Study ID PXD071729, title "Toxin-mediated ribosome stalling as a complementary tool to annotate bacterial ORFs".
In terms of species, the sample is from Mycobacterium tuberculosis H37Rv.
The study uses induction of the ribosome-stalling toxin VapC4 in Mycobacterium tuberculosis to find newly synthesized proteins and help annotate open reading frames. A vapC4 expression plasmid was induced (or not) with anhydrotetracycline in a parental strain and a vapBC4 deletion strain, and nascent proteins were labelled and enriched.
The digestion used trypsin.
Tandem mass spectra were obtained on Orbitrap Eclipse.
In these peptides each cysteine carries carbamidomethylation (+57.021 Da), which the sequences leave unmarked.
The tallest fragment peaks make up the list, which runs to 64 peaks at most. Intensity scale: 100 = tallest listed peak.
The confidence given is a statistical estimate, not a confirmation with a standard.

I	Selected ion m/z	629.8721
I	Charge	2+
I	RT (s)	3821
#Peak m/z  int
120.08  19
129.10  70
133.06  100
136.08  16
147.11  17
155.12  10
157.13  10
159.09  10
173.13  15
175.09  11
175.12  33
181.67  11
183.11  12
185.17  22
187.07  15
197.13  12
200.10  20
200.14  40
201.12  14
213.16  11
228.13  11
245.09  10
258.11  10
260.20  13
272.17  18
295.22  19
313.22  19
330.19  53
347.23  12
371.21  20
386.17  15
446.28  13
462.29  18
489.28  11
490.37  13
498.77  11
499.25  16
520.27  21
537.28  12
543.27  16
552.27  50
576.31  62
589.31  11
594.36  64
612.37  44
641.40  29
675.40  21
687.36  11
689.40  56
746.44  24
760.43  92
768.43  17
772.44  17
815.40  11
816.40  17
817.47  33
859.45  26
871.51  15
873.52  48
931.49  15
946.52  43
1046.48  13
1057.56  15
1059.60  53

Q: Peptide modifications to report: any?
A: No, nothing to report.

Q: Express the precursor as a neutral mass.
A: The expression (m/z − 1.00728) × 2 evaluates to 1257.730 Da.

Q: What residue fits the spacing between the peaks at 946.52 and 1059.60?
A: The distance between the peaks is 113.08, which fits the residue mass of leucine or isoleucine (L/I), 113.08.

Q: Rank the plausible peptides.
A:
* AKLEAAGATVTVK: 99%

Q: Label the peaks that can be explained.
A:
- 129.10: y1-H2O
- 594.36: y12 2+
- 1059.60: y11
- 946.52: y10
- 200.14: b2
- 817.47: y9
- 746.44: y8
- 675.40: y7
- 200.10: internal AAG
- 295.22: b3-H2O
- 313.22: b3
- 147.11: y1
- 183.11: b2-NH3
- 347.23: y3
- 498.77: b11-NH3 2+

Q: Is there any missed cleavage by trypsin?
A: 1, located after K2.

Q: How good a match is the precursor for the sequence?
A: From the calculated m/z, 629.8719, an error of +0.3 ppm follows.

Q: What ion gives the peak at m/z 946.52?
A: m/z 946.52 represents y10, namely the last 10 residues (EAAGATVTVK), charge 1+.